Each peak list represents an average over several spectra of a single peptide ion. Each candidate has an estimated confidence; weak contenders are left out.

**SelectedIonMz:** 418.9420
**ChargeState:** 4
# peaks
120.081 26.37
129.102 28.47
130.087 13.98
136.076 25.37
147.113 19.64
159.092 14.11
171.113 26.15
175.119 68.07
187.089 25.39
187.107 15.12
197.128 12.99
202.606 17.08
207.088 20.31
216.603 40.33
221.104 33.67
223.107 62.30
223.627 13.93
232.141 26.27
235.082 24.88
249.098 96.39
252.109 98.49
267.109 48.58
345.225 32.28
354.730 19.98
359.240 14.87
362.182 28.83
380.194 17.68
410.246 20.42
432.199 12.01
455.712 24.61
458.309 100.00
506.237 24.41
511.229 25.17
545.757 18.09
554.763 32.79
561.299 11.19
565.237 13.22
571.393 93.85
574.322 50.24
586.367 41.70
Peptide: HNPTDPTWYDRDR (prob. 99%)
PTMs: none
Matched intensity: 31%
Bonds covered: 6 of 12
Protein: Transketolase 2 (tktB, P33570)
Organism: Escherichia coli
Order not fixed by the main ion series: H1-N2, P3-D5, W8-D10, R11-D12
Annotation: {"136.08": "Imm-Y", "159.09": "Imm-W", "175.12": "y1", "216.60": "b4-18^2", "223.63": "y3^2", "235.08": "b2-17", "252.11": "b2", "432.20": "b4-18", "455.71": "y6^2", "506.24": "y7^2", "545.76": "y8-18^2", "554.76": "y8^2", "565.24": "b5"}

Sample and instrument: Taxon: Escherichia coli. Fragmented by HCD.